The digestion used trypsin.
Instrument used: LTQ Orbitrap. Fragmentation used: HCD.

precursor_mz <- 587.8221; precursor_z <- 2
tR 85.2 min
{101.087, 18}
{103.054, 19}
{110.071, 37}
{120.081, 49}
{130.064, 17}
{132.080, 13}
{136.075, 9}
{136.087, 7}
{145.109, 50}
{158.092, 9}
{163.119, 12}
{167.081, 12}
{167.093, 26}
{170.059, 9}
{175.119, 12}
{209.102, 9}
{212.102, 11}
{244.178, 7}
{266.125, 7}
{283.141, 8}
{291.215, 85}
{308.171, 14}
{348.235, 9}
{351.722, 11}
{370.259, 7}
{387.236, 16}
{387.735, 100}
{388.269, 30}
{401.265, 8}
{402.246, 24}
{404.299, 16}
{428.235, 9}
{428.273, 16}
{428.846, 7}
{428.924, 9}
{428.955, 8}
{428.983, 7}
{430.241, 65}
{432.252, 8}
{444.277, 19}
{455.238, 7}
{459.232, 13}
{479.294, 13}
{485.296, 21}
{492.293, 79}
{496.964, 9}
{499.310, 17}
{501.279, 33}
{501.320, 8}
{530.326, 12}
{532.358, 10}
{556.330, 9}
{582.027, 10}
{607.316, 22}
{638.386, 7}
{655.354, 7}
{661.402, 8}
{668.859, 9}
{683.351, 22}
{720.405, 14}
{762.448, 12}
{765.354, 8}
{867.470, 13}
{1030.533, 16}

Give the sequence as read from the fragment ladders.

Precursor record: m/z 587.8221 | charge 2+ | neutral mass 1173.630 Da.

The y series is read from the C-terminus and starts from water plus a proton (19.018):
y1 175.119: +156.101 = R
y? 492.293: +317.174 = a gap of unknown composition
y? 607.316: +115.023 = D
y? 720.405: +113.089 = L/I
y? 867.470: +147.065 = F
Interval from the last y ion to the full peptide (MH+): 307.17 = Y with the terminal +144.10

Reading the b ions from the N-terminus, with a proton (1.007) as the start:
b1 308.171: +307.164 = Y with the terminal +144.10
b2 455.238: +147.067 = F
b4 683.351: +228.113 = a gap that could be D + L/I, or E + V, or M + P

Sequence with mass gaps: [iTRAQ4plex]-YFLD[317.174]R. Mass does not tell L from I, so L stands for either.

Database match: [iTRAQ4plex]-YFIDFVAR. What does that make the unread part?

The gap of 317.174 is FVA, calculated 317.174.
Calculated mass 1173.630 Da; observed 1173.630 Da.

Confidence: high
Fragment ions:
175.119: y1
492.293: y4
607.316: y5
720.405: y6
867.470: y7
308.171: b1
455.238: b2
683.351: b4
158.092: y1-NH3
655.354: a4
120.081: imm(F)
136.075: imm(Y)
145.109: whole tag